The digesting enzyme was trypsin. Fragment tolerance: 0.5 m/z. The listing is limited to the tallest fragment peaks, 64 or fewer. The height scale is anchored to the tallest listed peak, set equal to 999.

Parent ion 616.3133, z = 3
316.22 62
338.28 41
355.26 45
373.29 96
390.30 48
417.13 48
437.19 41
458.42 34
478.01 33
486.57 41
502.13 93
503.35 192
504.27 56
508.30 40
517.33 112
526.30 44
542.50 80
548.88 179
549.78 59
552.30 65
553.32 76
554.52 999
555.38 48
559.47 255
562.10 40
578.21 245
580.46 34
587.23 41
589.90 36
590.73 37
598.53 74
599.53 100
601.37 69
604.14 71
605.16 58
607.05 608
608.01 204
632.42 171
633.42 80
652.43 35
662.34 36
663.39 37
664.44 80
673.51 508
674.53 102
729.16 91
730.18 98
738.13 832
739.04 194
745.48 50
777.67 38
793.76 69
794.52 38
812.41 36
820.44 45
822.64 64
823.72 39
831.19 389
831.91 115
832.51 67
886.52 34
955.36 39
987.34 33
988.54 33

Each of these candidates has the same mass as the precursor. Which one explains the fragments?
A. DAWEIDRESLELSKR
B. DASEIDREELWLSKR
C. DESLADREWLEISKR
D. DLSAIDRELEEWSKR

The answer is A.

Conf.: 0.99
Ion assignments: 390.30 [y3], 502.13 [b4], 503.35 [y4], 504.27 [y4 iso1], 508.30 [b8^2], 554.52 [y13^3], 559.47 [y9^2], 578.21 [y14^3], 599.53 [b10-H2O^2], 632.42 [y5], 633.42 [y5 iso1], 673.51 [y11^2], 729.16 [y12-H2O^2 or b12^2], 730.18 [b6], 738.13 [y12^2], 745.48 [y6], 831.19 [y13^2], 832.51 [y7], 886.52 [b7]